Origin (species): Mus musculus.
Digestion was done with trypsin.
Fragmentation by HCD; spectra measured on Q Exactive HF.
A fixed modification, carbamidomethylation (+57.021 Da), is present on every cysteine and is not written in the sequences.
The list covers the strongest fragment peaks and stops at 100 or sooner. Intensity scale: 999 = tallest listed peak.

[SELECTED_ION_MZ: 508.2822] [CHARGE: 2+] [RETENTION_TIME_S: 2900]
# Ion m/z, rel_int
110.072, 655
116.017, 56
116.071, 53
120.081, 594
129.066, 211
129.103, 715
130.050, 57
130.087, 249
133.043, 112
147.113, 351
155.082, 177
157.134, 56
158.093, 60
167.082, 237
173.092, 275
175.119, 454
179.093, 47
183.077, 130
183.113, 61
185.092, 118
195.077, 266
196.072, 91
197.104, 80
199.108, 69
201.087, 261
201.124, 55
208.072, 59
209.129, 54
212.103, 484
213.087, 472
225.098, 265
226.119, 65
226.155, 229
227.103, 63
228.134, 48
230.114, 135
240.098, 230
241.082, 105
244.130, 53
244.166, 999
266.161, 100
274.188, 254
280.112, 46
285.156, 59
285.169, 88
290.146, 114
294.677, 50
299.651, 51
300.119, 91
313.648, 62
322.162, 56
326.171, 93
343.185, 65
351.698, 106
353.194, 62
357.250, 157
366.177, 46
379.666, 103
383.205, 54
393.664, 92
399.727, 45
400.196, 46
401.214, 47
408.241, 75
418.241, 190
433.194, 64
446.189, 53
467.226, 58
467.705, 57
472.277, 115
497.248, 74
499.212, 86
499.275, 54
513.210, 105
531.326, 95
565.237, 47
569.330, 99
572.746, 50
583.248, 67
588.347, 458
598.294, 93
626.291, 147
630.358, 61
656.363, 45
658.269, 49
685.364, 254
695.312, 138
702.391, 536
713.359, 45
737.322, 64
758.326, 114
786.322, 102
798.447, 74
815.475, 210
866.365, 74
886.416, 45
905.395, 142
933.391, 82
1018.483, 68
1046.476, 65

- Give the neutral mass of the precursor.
  From (m/z − 1.00728) × 2 we get 1014.550 Da.

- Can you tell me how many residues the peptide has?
  Residues: 9.

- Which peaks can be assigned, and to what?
  y1 = 175.119, y2 = 290.146, y3 = 418.241, y4 = 531.326, y5 = 588.347, y5++ = 294.677, y6 = 702.391, y6++ = 351.698, y7 = 815.475, y7++ = 408.241, b2 = 201.087, y1-NH3 = 158.093, y3-NH3 = 401.214, y6-NH3 = 685.364, y6-NH3++ = 343.185, y7-NH3 = 798.447, y7-NH3++ = 399.727, b2-H2O = 183.077, b5-H2O = 467.226, a2 = 173.092, precursor-H2O++ = 499.275, int. LNG = 285.156

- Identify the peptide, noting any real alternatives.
  EALNGLKDR (prob. 99%)

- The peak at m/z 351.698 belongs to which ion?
  The ion observed at m/z 351.698 is y6++. It represents the last 6 residues (NGLKDR), charge 2+.

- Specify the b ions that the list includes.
  b2.

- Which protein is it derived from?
  Chitinase-like protein 4 (Chil4, Q91Z98), residues 78 to 86.

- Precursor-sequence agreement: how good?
  theoretical_mz=508.2802; error=+4.0 ppm.